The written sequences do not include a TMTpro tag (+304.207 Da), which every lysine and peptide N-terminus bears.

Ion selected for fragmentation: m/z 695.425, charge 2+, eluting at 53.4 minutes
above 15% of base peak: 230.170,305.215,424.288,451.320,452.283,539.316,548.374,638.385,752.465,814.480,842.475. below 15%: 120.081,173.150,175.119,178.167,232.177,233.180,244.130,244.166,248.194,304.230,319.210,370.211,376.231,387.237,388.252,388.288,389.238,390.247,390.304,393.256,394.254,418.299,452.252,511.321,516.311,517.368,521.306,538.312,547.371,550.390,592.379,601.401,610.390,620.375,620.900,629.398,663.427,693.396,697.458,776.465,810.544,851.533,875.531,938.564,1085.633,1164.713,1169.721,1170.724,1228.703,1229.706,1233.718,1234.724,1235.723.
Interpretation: FSVGFPK (0.95)
PTMs: only the fixed ones
Formula: C55[13C]14H106N10[15N]4O15
Calculated mass: 1388.8313 Da
Intensity explained: 65%
Cleavages seen: 5 of 6
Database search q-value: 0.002
Protein: Aldehyde oxidase 3 (Aox3, G3X982)
Location: 1010-1016
Neutral mass: 1388.835 Da
Stretches of unproven order: G4-F5
Annotated peaks: 548.374 y2, 539.316 b2, 305.215 cleaved tag, 842.475 b5, 452.283 b1, 814.480 a5, 752.465 y4, 451.320 y1, 638.385 b3, 424.288 a1, 610.390 a3, 938.564 y6, 120.081 imm(F), 521.306 b2-H2O, 620.375 b3-H2O, 851.533 y5, 511.321 a2, 244.130 int(SVG)

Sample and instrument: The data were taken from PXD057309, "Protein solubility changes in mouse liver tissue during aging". Species of origin: Mus musculus. Conditions of this sample: run type: fraction series; material: liver; fraction: 15. The digesting enzyme was trypsin. Instrument used: Orbitrap Exploris 480. Fragmentation used: HCD.